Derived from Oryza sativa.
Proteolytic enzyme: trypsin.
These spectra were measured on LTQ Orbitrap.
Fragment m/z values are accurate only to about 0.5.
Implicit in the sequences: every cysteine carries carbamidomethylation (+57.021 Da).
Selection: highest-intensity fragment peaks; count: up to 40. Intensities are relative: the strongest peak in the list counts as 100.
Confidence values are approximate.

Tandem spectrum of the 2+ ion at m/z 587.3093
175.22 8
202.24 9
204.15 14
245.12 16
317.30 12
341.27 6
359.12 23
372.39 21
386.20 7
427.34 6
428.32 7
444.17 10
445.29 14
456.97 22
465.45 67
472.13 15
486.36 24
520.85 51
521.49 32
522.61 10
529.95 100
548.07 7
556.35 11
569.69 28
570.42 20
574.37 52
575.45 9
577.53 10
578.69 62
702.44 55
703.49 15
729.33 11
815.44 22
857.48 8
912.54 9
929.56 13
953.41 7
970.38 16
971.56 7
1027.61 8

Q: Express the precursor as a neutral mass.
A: 1172.604 Da, found by subtracting 1.00728 from the m/z and multiplying the difference by 2.

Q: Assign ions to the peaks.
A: y2 +GK at 204.15, y3 +I at 317.30, y4 +Q at 445.29, y5 +E at 574.37, y6 +K at 702.44, y7 +L at 815.44, y8 +N at 929.56, y8^2 at 465.45, y9^2 +E at 529.95, b2 +DE at 245.12, b3 +N at 359.12, b4 +L at 472.13, b6 +KE at 729.33, b7 +Q at 857.48, b8 +I at 970.38, b9 +G at 1027.61, y4-H2O at 427.34, y4-NH3 at 428.32, y5-H2O at 556.35, y8-NH3 at 912.54, y9-H2O^2 at 520.85, b3-H2O at 341.27, b8-NH3 at 953.41, a4 at 444.17, parent-H2O^2 at 578.69, y5 isotope at 575.45, y6 isotope at 703.49, b8 isotope at 971.56

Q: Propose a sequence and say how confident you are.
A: DENLKEQIGK 0.99

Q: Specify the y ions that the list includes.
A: y2, y3, y4, y5, y6, y7, y8 and y9.

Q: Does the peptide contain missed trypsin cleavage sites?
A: Cleavage did not occur after K5; the total is 1.

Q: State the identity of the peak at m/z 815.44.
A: The identity of the m/z 815.44 peak is y7: the last 7 residues (LKEQIGK), charge 1+.